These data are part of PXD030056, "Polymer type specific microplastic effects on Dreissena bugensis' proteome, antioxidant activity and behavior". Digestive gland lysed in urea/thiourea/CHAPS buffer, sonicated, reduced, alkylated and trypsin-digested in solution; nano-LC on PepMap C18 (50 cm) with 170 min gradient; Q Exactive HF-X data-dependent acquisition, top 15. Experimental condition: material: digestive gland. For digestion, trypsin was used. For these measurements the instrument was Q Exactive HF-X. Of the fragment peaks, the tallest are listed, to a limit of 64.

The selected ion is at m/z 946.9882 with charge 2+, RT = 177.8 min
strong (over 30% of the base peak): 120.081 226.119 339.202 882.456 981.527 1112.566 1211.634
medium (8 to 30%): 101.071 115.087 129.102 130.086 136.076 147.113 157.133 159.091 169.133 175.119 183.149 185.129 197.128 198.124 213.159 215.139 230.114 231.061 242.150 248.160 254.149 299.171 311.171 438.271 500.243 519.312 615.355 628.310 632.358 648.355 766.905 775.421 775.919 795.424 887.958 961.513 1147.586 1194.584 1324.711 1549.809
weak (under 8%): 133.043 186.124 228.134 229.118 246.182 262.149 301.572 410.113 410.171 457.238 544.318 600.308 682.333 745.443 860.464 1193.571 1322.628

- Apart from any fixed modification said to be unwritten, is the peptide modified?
  Yes (deamidation on N1).

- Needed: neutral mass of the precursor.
  1891.962 Da; that is (m/z − 1.00728) times 2.

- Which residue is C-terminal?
  It is lysine (K).

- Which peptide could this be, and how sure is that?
  N[Deamidated]DIPQIVMVSFEGTITK (prob. 98%)

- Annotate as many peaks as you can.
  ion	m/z
Imm-Q	101.07
Imm-F	120.08
y1-H2O+	129.10
y1-NH3+	130.09
y1+	147.11
b2+	231.06
y2+	248.16
internal IPQ	339.20
internal PQIV	438.27
y5+	519.31
y6+	648.36
b6+	682.33
y14-NH3++	766.91
y14++	775.42
y14++ 13C	775.92
y7+	795.42
y8+	882.46
y9+	981.53
y10+	1112.57
y11+	1211.63
y12+	1324.71

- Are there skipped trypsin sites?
  No missed cleavages.